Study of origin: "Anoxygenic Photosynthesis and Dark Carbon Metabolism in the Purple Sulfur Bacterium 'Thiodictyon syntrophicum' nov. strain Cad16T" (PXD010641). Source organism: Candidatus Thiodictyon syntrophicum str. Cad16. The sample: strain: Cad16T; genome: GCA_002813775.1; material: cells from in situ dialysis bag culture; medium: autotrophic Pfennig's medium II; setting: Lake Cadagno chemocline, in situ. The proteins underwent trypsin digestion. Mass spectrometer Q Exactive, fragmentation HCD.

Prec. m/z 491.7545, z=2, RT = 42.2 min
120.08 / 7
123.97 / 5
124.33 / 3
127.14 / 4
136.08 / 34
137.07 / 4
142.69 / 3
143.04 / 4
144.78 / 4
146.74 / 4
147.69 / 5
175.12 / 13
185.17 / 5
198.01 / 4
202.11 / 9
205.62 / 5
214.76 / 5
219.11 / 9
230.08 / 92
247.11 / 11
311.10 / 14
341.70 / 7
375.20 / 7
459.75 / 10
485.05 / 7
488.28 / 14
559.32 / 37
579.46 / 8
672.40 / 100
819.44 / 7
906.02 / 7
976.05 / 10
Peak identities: [(175.12, "y1"), (375.20, "y3"), (488.28, "y4"), (559.32, "y5"), (672.40, "y6"), (819.44, "y7"), (311.10, "b2"), (247.11, "b2-CH4SO"), (459.75, "prec-CH4SO^2"), (136.08, "immonium Y")]
Top hit: YM[Oxidation]LALAER
Confidence: almost certain
Lower-ranked matches: n/a
Chemical formula: C43H71N11O13S
Theoretical neutral mass: 981.4954 Da
Precursor mass error: -0.9 ppm
Bonds covered: 6 of 7
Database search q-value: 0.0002
Protein: DNA-directed RNA polymerase subunit beta (rpoB, A0A2K8U4H5)
Observed mass: 981.494 Da
Residues whose order the peaks leave open: A6-E7